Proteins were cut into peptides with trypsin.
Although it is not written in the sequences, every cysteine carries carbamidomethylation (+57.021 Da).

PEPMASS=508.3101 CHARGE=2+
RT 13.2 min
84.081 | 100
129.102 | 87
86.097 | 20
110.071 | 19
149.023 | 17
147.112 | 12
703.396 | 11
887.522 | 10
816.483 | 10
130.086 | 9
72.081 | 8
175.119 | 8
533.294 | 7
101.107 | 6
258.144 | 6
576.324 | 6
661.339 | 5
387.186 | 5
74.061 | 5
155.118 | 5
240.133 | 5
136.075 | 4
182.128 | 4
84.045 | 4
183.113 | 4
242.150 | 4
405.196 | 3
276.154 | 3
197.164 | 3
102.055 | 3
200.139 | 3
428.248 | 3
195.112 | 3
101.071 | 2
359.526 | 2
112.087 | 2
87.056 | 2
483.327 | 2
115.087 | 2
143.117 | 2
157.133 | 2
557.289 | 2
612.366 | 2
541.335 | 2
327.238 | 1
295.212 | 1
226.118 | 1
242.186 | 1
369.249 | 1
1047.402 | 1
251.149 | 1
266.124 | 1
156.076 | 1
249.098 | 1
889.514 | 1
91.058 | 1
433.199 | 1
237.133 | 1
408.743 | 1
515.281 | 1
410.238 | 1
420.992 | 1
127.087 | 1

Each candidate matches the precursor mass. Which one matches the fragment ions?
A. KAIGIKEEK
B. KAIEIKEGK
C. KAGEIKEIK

A, namely KAIGIKEEK. The counts of b and y ions that match are 10 for A, 6 for B and 5 for C.

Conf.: secure
Annotated peaks: {"immonium K-NH3": 84.081, "y1-H2O": 129.102, "immonium L/I": 86.097, "y1": 147.112, "y6": 703.396, "y8": 887.522, "y7": 816.483, "y1-NH3": 130.086, "y4": 533.294, "a1": 101.107, "y2-H2O": 258.144, "y3-H2O": 387.186, "b2-H2O": 182.128, "immonium E-H2O": 84.045, "b2-NH3": 183.113, "int(AIG)": 242.150, "y3": 405.196, "y2": 276.154, "immonium E": 102.055, "b2": 200.139, "int(GIKE)": 428.248, "b5": 483.327, "b3-H2O": 295.212, "y7 2+": 408.743, "y4-H2O": 515.281}